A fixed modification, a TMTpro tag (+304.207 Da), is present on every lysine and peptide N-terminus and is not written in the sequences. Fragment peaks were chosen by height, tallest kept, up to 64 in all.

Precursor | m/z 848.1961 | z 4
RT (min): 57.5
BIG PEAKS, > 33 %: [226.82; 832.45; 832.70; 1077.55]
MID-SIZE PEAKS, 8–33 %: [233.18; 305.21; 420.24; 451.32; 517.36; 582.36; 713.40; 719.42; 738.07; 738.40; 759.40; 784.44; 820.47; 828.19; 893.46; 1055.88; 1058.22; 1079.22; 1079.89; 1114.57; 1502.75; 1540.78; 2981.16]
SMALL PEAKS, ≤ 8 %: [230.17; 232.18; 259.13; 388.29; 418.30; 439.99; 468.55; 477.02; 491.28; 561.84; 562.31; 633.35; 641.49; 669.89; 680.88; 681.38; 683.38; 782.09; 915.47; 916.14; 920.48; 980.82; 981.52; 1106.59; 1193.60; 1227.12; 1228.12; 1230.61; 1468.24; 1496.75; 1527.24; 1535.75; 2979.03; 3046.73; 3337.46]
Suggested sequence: DAAAGKNEM[Oxidation]SKEDMQAAMMK
Confidence: 85%
Alternative assignments: DAAAGKNEMSKEDM[Oxidation]QAAMMK (10%)
Mods: oxidation on M9 | Formula: C117[13C]28H245N29[15N]8O45S4 | Theoretical neutral mass: 3388.7605 Da | Share of listed intensity explained: 17% | Backbone bonds with an ion: 11 of 19 | Taxon: Bdellovibrio bacteriovorus | Order not fixed by the main ion series: G5-K6, N7-E8, M9-D13, M14-A16
Ions assigned (best match):
mz,ion
305.21,whole tag
420.24,b(1)+
451.32,y(1)+
491.28,b(2)+
561.84,b(6)++
562.31,b(3)+
582.36,y(2)+
633.35,b(4)+
683.38,b(8)++
713.40,y(3)+
759.40,b(13)+++
784.44,y(4)+
1114.57,y(7)+

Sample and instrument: The sample comes from Bdellovibrio bacteriovorus HD100. Experimental condition: strain: HD100 and K-12 MG1655; material: cell pellet; genotype: wild type; medium: Ca/HEPES buffer. The digest was prepared with trypsin. The spectra were recorded on Orbitrap Fusion Lumos.